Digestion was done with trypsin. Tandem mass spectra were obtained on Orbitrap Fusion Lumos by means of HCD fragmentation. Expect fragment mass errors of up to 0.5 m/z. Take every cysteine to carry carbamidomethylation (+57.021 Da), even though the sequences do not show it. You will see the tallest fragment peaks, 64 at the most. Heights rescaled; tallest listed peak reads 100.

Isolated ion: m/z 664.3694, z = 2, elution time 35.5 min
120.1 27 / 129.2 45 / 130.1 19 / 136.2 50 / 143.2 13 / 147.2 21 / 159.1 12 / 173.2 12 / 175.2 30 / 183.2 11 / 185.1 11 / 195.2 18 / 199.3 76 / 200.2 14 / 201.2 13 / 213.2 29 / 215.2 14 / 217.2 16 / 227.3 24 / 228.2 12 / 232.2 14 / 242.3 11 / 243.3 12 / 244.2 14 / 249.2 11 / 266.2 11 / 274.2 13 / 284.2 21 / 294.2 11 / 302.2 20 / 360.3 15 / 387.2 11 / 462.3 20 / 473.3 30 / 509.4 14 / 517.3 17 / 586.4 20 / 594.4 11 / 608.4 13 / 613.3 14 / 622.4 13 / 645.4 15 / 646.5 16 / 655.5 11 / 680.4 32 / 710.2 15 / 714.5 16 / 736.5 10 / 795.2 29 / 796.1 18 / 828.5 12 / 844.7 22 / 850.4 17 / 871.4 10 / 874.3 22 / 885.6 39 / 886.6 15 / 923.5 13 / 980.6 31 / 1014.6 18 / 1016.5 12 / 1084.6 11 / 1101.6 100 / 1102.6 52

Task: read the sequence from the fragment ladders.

Given a precursor m/z of 664.3694 and a charge of 2+, the neutral mass equals 1326.724 Da.

In the y series, reading runs from the C-terminus and begins at water plus a proton (19.018):
y1 175.2: +156.2 = R
y2 232.2: +57.0 = G
y3 360.3: +128.1 = K/Q
y4 473.3: +113.0 = L/I
y5 586.4: +113.1 = L/I
y6 714.5: +128.1 = K/Q
y7 828.5: +114.0 = N
y8 885.6: +57.1 = G
y9 1014.6: +129.0 = E
y10 1101.6: +87.0 = S
MH+ - last y ion: 226.1 = perhaps E + P, or L/I + L/I (order unknown)

The steps fix {226.1}SEGN(K/Q)LL(K/Q)GR, where a mass stands for residues that they leave open. Each L may be isoleucine.

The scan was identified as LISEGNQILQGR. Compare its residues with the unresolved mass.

The gap of 226.1 is LI, calculated 226.168.
Total: 1326.726 Da calculated, 1326.724 Da from the precursor.

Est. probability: 99%
Assignments: y1 = 175.2 | y2 = 232.2 | y3 = 360.3 | y4 = 473.3 | y5 = 586.4 | y6 = 714.5 | y7 = 828.5 | y8 = 885.6 | y9 = 1014.6 | y10 = 1101.6 | b2 = 227.3 | y2-17 = 215.2 | y10-17 = 1084.6 | a2 = 199.3 | precursor-18(2+) = 655.5 | y8 13C = 886.6 | y10 13C = 1102.6